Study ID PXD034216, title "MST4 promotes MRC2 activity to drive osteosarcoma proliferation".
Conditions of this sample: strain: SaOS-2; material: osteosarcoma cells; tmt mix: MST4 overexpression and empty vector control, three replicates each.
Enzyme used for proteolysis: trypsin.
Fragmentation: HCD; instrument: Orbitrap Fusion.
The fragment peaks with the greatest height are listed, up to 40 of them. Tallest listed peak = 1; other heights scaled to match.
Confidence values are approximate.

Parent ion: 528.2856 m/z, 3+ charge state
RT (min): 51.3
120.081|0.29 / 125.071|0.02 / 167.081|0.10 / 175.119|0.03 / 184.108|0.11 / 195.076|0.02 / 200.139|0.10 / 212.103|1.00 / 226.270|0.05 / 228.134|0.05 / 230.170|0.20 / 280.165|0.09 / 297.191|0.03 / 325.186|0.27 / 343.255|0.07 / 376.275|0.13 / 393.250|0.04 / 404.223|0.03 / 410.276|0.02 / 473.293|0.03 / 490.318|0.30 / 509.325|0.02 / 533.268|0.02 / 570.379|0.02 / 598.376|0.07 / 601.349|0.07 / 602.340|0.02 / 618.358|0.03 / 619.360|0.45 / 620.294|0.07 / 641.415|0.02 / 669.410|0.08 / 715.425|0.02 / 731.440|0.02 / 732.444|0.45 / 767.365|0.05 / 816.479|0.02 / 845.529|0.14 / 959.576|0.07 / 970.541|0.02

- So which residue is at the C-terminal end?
  It is arginine (R).

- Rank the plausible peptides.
  [TMT6plex]-LPSAAFFSETQR
Confidence: 0.99

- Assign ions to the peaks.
  175.12: y1 +R, 404.22: y3 +TQ, 533.27: y4 +E, 620.29: y5 +S, 767.37: y6 +F, 343.26: b1 +[TMT6plex]-L, 598.38: b4 +PSA, 669.41: b5 +A, 816.48: b6 +F, 509.33: b3-H2O, 570.38: a4, 641.42: a5, 120.08: imm(F), 230.17: intact tag

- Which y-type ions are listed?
  y1, y3, y4, y5 and y6.

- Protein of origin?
  eIF-2-alpha kinase GCN2 (EIF2AK4, Q9P2K8), residues 570 to 581.